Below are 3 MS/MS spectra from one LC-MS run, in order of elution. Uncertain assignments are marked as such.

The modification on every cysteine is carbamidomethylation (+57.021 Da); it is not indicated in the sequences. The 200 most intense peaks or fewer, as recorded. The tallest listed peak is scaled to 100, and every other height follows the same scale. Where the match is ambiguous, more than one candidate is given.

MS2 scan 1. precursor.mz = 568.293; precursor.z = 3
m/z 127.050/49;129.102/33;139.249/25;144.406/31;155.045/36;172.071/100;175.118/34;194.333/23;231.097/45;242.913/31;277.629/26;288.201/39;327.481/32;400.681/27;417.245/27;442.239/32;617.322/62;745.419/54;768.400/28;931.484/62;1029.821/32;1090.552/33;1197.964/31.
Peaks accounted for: y1 +R at 175.118, y2 +L at 288.201, y3 +E at 417.245, y5 +AE at 617.322, y6 +K at 745.419, y8 +AD at 931.484, b2 +GN at 172.071, b2-NH3 at 155.045, int(TE) at 231.097
Best candidate: GNVTEISAADKAEELR
Estimated probability: 90%
Chemical formula: C70H119N21O28
Intensity explained: 51%
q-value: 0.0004

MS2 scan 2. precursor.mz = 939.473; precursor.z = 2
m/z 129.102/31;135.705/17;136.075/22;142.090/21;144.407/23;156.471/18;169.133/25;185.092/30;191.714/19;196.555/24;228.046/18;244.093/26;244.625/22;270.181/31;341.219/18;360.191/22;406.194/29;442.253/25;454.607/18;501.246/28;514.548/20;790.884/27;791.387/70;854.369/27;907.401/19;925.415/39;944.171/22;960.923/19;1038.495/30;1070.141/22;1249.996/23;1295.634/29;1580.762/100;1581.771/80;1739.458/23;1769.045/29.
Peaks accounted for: y3 +YYR at 501.246, y6 +THD at 854.369, y7 +A at 925.415, y8 +I at 1038.495, y11 +GSL at 1295.634, y14 +PST at 1580.762, y14++ at 790.884, b2 +[+42.0106]-AA at 185.092, y7-H2O at 907.401, a3 at 270.181, Imm-Y at 136.075, y14 13C at 1581.771
Best candidate: [+42.0106]-AAIPSTGSLIATHDYYR
Estimated probability: 90%
Chemical formula: C84H128N22O27
Intensity explained: 44%
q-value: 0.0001

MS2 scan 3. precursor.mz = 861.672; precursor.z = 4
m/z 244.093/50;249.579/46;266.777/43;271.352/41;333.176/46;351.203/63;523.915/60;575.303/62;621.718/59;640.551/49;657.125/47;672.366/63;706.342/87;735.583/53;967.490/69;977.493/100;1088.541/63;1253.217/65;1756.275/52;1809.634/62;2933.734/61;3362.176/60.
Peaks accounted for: y3 +GEK at 333.176, y5 +EL at 575.303, y6 +M at 706.342, y9 +GTL at 977.493, b2 +EN at 244.093, b19++ at 1088.541
Best candidate: ENLLDEHGSIALRQDQIENQYGTLMELGEK
Estimated probability: 60%
Could also be: something else [40%]

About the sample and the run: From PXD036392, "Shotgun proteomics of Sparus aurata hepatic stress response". Biological source: Sparus aurata. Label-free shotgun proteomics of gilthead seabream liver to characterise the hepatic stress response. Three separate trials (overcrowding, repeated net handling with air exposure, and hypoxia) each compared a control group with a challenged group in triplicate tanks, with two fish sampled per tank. Sample conditions: material: liver; trial: overcrowding; time: 54 days. Proteolysis was carried out with trypsin. Mass spectrometer used: Q Exactive.